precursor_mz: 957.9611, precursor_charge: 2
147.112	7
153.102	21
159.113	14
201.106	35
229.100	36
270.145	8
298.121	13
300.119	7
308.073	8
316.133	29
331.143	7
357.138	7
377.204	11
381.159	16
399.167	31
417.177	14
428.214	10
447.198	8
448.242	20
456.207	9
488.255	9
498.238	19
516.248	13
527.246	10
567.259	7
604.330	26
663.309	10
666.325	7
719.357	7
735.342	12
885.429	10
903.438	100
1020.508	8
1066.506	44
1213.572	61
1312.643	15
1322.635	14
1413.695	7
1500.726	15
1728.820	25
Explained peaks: 147.112: y1+; 159.113: a2+; 201.106: int. PM-CO; 229.100: int. PM; 298.121: int. PMS-H2O; 300.119: int. PSD; 316.133: int. PMS; 377.204: y3+; 417.177: int. PMST; 448.242: y4+; 456.207: int. PSDGV; 516.248: int. PMSTV; 527.246: int. PSDGVA; 604.330: y6+; 719.357: y7+; 885.429: y9-H2O+; 903.438: y9+; 1066.506: y10+; 1213.572: y11+; 1312.643: y12+; 1413.695: y13+; 1500.726: y14+; 1728.820: y16+
Peptide call: SVPMSTVFYPSDGVATEK - secure
Modified residues: none; Elemental formula: C85H131N19O29S; Share of listed intensity explained: 72%; Bonds covered: 12 of 17; Neutral mass: 1913.908 Da

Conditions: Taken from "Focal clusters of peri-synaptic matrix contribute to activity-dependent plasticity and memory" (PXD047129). Species sampled: Mus musculus. Enzyme used for proteolysis: trypsin. Measurements were performed with Q Exactive HF as the instrument.